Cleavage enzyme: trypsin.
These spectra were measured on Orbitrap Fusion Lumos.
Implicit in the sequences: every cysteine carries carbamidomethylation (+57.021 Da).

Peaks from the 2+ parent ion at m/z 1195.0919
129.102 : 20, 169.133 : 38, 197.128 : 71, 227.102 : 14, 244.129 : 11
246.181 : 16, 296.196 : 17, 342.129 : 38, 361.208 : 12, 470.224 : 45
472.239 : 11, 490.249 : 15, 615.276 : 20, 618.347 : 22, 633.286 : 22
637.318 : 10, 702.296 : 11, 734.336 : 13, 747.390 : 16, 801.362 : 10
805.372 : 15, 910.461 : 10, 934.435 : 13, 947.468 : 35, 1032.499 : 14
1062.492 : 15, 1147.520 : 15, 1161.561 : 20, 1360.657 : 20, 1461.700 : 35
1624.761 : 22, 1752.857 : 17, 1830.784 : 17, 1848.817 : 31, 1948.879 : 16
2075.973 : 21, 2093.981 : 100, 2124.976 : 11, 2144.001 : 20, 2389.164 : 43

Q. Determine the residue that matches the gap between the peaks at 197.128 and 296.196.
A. A difference of 99.068 is observed; it matches valine (V), residue mass 99.068.

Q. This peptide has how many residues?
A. Length: 21 residues.

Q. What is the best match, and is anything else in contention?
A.
* VPVPEDKYTAQVDAEEKEDVK - near certain, 99%

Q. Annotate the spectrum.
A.
129.10  y1-H2O
169.13  a2
197.13  b2
227.10  PE internal
244.13  DK internal
246.18  y2
296.20  b3
342.13  PED internal
361.21  y3
470.22  PEDK internal
472.24  y4-H2O
490.25  y4
618.35  y5
633.29  PEDKY internal
637.32  b6
734.34  PEDKYT internal
747.39  y6
910.46  b8-H2O
947.47  y8
1062.49  y9
1161.56  y10
1360.66  y12
1461.70  y13
1624.76  y14
1752.86  y15
2075.97  y18-H2O
2093.98  y18
2144.00  b19
2389.16  parent

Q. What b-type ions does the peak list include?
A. b2, b3, b6 and b19.

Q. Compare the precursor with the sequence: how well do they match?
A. Referenced to the computed m/z of 1195.0921, the error is -0.2 ppm.